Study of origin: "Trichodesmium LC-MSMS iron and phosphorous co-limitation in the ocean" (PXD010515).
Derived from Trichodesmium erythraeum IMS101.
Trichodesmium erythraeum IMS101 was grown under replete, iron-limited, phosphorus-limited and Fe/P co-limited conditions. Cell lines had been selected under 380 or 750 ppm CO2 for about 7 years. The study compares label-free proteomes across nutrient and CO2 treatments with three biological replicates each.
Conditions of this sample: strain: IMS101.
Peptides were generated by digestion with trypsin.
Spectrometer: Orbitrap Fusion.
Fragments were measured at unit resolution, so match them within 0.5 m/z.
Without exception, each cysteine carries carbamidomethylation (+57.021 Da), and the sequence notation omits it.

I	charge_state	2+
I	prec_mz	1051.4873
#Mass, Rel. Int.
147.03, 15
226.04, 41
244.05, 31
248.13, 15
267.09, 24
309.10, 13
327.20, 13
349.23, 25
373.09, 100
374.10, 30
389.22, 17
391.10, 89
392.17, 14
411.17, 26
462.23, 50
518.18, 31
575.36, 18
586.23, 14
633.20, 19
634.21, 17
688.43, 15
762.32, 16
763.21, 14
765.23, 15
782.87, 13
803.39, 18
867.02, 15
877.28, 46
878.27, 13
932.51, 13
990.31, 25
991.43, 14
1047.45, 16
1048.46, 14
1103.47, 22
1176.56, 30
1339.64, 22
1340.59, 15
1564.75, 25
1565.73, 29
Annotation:
| m/z | ion |
|---|---|
| 147.03 | y1 +K |
| 248.13 | y2 +T |
| 349.23 | y3 +T |
| 462.23 | y4 +L |
| 575.36 | y5 +I |
| 688.43 | y6 +L |
| 803.39 | y7 +D |
| 932.51 | y8 +E |
| 1047.45 | y9 +D |
| 1176.56 | y10 +E |
| 1339.64 | y11 +Y |
| 1564.75 | y13 +PQ |
| 782.87 | y13^2 |
| 244.05 | b2 +EN |
| 391.10 | b3 +M[+15.9949] |
| 226.04 | b2-H2O |
| 373.09 | b3-H2O |
| 374.10 | b3-H2O isotope |
| 392.17 | b3 isotope |
| 1340.59 | y11 isotope |
| 1565.73 | y13 isotope |
Assignment: ENM[+15.9949]FPQYEDEDLILTTK 0.99
Modifications: oxidation on M3; Elemental formula: C92H140N20O34S; Monoisotopic mass: 2100.9562 Da; Precursor mass error: +1.9 ppm; Backbone bonds with an ion: 14 of 16; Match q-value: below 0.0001; Species: Trichodesmium erythraeum; Neutral mass: 2100.960 Da; Order taken from the database: E1-N2, P5-Q6